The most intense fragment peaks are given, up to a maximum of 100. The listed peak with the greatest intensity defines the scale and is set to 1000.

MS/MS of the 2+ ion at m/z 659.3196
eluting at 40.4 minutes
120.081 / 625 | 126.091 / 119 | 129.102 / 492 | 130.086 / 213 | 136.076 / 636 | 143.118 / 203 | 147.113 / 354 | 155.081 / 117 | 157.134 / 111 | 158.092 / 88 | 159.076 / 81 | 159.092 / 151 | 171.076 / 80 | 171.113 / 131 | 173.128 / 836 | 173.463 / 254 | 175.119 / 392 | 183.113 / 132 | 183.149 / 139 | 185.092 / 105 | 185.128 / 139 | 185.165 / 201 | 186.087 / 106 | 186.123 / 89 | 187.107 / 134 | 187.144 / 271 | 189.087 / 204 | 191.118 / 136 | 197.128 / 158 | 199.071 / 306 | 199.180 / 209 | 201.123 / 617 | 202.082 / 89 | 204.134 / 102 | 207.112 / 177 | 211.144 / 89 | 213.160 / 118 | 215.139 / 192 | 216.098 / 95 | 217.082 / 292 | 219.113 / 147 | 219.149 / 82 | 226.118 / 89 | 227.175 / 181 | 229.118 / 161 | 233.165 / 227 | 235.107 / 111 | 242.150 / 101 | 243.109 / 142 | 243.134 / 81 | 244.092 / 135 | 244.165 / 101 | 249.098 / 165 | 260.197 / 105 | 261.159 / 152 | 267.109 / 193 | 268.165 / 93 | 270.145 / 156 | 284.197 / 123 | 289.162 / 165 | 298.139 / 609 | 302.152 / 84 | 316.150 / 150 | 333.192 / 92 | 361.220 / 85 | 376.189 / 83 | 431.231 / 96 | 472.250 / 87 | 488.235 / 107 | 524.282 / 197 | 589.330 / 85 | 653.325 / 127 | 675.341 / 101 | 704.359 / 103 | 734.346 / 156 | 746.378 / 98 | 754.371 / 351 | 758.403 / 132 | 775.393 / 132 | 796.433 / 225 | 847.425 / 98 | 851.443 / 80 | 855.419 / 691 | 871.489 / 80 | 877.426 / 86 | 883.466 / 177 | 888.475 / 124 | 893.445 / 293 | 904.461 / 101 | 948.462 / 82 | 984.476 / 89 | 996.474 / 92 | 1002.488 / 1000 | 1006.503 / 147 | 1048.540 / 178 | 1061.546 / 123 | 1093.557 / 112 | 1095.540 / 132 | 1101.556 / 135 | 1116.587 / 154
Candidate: DTVFTTEYSVR
Estimated probability: 99%
Also possible: none found
PTMs: none
Formula: C58H88N14O21
Precursor mass error: -0.2 ppm
Intensity explained: 32%
Backbone bonds with an ion: 8 of 10
Precursor neutral mass: 1316.625 Da
Assignments: 1002.488 -> y8 | 855.419 -> y7 | 136.076 -> immonium Y | 120.081 -> immonium F | 298.139 -> b3-H2O | 175.119 -> y1 | 754.371 -> y6 | 199.071 -> b2-H2O | 217.082 -> b2 | 189.087 -> a2 | 524.282 -> y4 | 316.150 -> b3 | 1101.556 -> y9 | 653.325 -> y5 | 984.476 -> y8-H2O | 158.092 -> y1-NH3 | 361.220 -> y3

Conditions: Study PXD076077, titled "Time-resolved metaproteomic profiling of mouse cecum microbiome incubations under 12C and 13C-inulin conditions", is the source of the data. Peptides were produced with trypsin as the protease. Run on Orbitrap Fusion, fragmented with HCD.